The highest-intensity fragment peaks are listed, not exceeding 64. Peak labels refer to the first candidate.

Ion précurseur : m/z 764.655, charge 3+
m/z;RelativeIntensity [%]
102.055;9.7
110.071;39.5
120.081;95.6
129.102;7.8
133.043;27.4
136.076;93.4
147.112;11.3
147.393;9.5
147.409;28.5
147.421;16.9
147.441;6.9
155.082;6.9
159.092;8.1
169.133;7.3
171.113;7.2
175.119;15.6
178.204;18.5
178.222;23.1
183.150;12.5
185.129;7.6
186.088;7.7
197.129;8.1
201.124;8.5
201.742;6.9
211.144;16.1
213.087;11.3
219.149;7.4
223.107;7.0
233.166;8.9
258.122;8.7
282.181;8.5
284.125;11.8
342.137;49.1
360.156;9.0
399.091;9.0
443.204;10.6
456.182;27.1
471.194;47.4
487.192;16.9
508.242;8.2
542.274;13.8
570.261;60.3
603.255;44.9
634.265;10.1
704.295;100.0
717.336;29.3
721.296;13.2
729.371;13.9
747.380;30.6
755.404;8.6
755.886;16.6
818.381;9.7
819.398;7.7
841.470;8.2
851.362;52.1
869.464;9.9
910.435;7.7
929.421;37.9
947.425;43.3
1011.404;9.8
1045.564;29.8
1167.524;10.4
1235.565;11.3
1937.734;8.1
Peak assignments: 704.295 (y6), 120.081 (imm F), 136.076 (imm Y), 570.261 (b5), 851.362 (y7), 342.137 (y3), 471.194 (b4), 603.255 (y5), 947.425 (b8), 110.071 (imm H), 929.421 (b8-H2O), 717.336 (b6), 133.043 (imm C(cam)), 456.182 (y4), 542.274 (a5), 721.296 (b12^2), 443.204 (a4), 1167.524 (b10), 1011.404 (y8), 818.381 (b7), 102.055 (imm E)
Shortlist:
- DFAHVFTEYGNC(+57.02)FTFNHGE, 99%
PTMs: carbamidomethylation on C12
Elemental formula: C104H134N26O32S
Theoretical neutral mass: 2290.9378 Da
Cleavages seen: 12 of 18
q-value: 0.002
Termini: one end was not made by the enzyme

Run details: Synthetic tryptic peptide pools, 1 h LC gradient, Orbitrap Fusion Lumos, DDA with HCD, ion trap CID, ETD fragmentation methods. Experimental condition: run type: standard; material: synthetic tryptic peptide pool. MS/MS fragmentation: HCD. Source: synthetic peptides.